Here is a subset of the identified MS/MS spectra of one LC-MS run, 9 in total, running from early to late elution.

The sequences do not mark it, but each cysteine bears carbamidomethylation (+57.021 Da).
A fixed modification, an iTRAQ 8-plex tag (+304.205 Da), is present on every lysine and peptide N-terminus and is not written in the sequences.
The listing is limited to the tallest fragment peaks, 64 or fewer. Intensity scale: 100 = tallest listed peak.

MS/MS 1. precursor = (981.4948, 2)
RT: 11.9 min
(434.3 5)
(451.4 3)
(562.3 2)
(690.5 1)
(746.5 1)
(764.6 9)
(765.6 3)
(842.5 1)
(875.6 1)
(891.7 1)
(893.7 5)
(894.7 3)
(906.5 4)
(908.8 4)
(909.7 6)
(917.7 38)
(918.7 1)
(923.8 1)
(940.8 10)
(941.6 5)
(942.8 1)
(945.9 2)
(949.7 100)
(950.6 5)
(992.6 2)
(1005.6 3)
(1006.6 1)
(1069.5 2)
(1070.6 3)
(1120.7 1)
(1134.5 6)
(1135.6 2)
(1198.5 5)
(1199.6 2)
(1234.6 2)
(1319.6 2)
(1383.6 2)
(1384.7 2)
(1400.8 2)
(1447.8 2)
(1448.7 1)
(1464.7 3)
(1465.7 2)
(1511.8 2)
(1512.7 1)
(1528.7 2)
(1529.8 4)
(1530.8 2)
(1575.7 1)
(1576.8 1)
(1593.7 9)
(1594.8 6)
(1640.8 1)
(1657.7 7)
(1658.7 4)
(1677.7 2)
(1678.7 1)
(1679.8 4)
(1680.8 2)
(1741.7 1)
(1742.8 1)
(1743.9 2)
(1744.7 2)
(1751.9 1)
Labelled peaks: {"y1": 451.4, "y4": 764.6, "y5": 893.7, "b6": 1069.5, "b7": 1198.5, "b9": 1383.6, "y4 13C": 765.6, "y5 13C": 894.7, "b7 13C": 1199.6, "b9 13C": 1384.7}
Match: EM(ox)M(ox)NQVEGQQK [good, 90%]

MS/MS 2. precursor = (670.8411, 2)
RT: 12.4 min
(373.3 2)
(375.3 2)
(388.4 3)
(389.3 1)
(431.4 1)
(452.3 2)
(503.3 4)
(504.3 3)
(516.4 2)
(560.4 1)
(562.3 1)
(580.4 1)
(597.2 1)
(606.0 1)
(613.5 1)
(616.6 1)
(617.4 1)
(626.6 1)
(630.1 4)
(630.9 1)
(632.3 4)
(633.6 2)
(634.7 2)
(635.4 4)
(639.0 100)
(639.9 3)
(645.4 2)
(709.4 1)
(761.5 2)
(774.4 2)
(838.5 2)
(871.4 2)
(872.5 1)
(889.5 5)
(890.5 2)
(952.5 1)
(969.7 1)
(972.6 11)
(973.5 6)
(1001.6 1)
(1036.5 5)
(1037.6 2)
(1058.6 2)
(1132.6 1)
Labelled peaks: {"y4": 503.3, "y5": 632.3, "y7": 889.5, "b4": 838.5, "y7 13C": 890.5}
Match: M(ox)QEENITR [good, 90%]

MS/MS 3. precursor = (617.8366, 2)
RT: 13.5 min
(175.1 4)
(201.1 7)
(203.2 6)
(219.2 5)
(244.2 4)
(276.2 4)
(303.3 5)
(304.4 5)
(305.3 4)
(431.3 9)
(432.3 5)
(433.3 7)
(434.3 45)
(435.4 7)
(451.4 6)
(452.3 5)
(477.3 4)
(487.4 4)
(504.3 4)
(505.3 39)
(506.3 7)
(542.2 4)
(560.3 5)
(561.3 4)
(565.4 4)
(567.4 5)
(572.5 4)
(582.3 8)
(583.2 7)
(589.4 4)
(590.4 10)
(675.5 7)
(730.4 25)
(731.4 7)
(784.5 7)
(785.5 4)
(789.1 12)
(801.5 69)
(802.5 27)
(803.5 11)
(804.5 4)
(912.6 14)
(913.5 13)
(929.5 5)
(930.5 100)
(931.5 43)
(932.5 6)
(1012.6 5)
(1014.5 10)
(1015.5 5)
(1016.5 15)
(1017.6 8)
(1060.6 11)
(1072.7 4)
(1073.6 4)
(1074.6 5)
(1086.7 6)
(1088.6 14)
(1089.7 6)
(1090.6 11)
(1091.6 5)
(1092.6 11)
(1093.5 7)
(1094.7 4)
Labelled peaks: {"y1": 175.1, "y3": 432.3, "y4": 560.3, "y6": 730.4, "y7": 801.5, "b1": 434.3, "b2": 505.3, "b4": 675.5, "b5": 803.5, "b7": 1060.6, "y7-NH3": 784.5, "b2-H2O": 487.4, "a2": 477.3, "a3": 590.4, "b1 13C": 435.4, "b2 13C": 506.3, "y6 13C": 731.4, "y7 13C": 802.5, "b5 13C": 804.5}
Match: EALGQQER [firm, 98%]

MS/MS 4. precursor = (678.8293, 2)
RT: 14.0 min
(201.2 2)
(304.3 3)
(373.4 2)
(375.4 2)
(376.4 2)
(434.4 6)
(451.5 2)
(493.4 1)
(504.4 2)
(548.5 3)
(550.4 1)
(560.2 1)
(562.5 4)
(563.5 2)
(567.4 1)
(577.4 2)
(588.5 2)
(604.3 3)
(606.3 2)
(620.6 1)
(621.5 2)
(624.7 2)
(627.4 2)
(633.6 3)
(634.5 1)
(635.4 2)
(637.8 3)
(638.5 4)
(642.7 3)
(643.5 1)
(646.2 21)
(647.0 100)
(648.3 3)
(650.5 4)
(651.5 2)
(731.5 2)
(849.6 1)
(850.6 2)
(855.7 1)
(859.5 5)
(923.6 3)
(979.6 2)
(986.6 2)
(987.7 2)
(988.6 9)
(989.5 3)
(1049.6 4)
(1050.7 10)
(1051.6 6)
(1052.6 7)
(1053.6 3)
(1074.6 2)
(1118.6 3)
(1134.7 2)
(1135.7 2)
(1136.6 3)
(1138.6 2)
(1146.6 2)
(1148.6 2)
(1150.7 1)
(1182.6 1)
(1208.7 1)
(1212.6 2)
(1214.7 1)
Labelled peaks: {"y2": 304.3, "b1": 434.4, "b2": 562.5, "b3": 633.6, "b6": 1053.6, "b2 13C": 563.5, "b3 13C": 634.5}
Match: EQAM(ox)CLER [good, 90%]

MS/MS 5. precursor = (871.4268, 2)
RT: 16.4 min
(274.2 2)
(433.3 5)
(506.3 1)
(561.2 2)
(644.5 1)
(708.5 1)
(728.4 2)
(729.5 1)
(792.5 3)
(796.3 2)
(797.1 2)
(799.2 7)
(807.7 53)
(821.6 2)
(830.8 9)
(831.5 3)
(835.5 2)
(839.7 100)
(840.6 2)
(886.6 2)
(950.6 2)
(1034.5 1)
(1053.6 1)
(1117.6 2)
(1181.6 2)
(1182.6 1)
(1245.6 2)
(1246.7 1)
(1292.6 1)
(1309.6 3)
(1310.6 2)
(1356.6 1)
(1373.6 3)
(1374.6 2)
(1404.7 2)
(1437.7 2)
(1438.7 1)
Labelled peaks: {"y2": 274.2, "y6": 792.5, "y10": 1309.6, "b1": 433.3, "b2": 561.2, "b3": 708.5, "b5": 950.6, "y10 13C": 1310.6}
Match: QQM(ox)LENQM(ox)EVR [good, 90%]

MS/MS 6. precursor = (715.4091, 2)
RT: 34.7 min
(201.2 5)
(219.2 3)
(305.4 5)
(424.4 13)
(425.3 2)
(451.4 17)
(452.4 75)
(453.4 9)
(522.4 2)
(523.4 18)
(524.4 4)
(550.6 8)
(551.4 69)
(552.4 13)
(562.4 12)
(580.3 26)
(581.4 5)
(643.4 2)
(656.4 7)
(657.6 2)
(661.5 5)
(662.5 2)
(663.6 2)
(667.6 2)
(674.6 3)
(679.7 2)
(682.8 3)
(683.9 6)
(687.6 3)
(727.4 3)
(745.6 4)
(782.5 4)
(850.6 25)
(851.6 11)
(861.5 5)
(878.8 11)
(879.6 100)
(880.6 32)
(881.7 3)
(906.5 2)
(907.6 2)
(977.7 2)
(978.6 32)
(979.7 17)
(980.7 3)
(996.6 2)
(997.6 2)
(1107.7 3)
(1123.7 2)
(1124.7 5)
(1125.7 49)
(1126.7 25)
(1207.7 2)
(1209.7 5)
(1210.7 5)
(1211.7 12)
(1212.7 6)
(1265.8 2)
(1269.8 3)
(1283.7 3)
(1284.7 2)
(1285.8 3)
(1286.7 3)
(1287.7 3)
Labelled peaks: {"y1": 451.4, "y2": 580.3, "y4": 782.5, "y5": 879.6, "y6": 978.6, "b1": 452.4, "b2": 551.4, "b5": 850.6, "b6": 979.7, "y2-H2O": 562.4, "y5-H2O": 861.5, "a1": 424.4, "a2": 523.4, "b1 13C": 453.4, "b2 13C": 552.4, "y2 13C": 581.4, "b5 13C": 851.6, "y5 13C": 880.6, "b6 13C": 980.7}
Match: FVPSDEK [good, 95%]

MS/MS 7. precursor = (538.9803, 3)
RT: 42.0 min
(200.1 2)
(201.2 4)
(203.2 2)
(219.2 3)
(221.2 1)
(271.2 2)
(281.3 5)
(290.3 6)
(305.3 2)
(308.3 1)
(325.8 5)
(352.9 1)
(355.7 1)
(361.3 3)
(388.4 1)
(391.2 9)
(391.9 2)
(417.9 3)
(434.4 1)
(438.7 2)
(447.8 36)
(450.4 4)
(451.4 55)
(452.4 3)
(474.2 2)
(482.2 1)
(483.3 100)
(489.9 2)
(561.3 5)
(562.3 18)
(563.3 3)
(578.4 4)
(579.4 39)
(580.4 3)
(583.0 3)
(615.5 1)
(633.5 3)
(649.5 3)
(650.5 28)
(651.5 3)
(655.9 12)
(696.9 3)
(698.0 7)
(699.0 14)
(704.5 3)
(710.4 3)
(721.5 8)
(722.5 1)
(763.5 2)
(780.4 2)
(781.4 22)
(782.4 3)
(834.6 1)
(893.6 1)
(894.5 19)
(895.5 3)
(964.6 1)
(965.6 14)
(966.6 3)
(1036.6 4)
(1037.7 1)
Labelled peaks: {"y1": 451.4, "y2": 579.4, "y2++": 290.3, "y3": 650.5, "y3++": 325.8, "y4": 721.5, "y4++": 361.3, "y5": 834.6, "y5++": 417.9, "b3": 710.4, "b4": 781.4, "b4++": 391.2, "b5": 894.5, "b5++": 447.8, "b6": 965.6, "b6++": 483.3, "b7": 1036.6, "y2-H2O": 561.3, "y2-NH3": 562.3, "y3-NH3": 633.5, "y4-NH3": 704.5, "b4-H2O": 763.5, "y1 13C": 452.4, "y2 13C": 580.4, "y3 13C": 651.5, "y4 13C": 722.5, "b4 13C": 782.4, "b5 13C": 895.5, "b6 13C": 966.6, "b7 13C": 1037.7}
Match: EEFALAAQK [firm, 99%]

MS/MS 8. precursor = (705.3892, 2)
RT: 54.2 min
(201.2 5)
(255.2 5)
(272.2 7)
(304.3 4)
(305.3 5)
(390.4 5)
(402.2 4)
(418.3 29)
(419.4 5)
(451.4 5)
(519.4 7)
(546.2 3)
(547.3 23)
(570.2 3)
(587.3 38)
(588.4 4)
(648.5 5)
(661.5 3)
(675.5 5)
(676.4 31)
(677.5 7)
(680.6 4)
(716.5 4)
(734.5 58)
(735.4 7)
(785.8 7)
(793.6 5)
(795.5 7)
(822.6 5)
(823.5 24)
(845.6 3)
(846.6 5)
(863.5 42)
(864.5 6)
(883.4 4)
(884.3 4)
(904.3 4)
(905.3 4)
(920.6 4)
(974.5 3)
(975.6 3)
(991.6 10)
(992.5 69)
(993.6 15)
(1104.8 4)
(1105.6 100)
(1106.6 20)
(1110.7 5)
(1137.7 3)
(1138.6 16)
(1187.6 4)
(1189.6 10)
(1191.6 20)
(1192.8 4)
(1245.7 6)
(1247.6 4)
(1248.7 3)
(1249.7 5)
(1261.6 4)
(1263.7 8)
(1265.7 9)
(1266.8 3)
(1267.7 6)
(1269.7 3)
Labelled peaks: {"y2": 272.2, "y5": 587.3, "y6": 734.5, "y7": 863.5, "y8": 992.5, "b1": 418.3, "b2": 547.3, "b3": 676.4, "b4": 823.5, "b5": 920.6, "b6": 991.6, "b7": 1138.6, "y2-NH3": 255.2, "y3-NH3": 402.2, "y5-NH3": 570.2, "y7-H2O": 845.6, "a1": 390.4, "a2": 519.4, "a3": 648.5, "a4": 795.5, "a7": 1110.7, "y5 13C": 588.4, "b3 13C": 677.5, "y6 13C": 735.4, "y7 13C": 864.5, "y8 13C": 993.6}
Match: LEEFPAFPR [firm, 99%]

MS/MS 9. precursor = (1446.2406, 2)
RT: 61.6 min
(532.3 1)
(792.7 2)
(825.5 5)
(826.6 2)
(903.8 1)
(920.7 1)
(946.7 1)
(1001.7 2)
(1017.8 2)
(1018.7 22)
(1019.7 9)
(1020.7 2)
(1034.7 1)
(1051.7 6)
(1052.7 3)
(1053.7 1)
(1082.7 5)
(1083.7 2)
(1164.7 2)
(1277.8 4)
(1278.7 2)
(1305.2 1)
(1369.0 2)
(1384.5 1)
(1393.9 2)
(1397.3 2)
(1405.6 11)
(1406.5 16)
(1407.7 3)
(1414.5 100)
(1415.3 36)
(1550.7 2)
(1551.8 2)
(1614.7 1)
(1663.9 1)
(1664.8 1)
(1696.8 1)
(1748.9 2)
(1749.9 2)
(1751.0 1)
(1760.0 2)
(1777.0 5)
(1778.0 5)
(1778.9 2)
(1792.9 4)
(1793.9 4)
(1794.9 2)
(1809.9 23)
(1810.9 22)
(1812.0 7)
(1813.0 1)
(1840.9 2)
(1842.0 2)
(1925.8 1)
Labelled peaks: {"y6": 825.5, "y8": 1051.7, "y9": 1164.7, "y10": 1277.8, "y14": 1809.9, "b6": 1082.7, "y14-NH3": 1792.9, "y6 13C": 826.6, "y8 13C": 1052.7, "b6 13C": 1083.7, "y10 13C": 1278.7, "y14-NH3 13C": 1793.9, "y14 13C": 1810.9}
Match: RVFIM(ox)DNCEELIPEYLNFIR [good, 90%]

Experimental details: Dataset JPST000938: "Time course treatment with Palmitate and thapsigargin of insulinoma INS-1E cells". Organism(s): Rattus rattus. Sample details: material: INS-1E insulinoma cells; strain: INS-1E. Enzyme: trypsin. Spectra were acquired by CID fragmentation; the instrument was LTQ Orbitrap Velos. Low-resolution MS/MS; allow 0.5 m/z on fragment masses.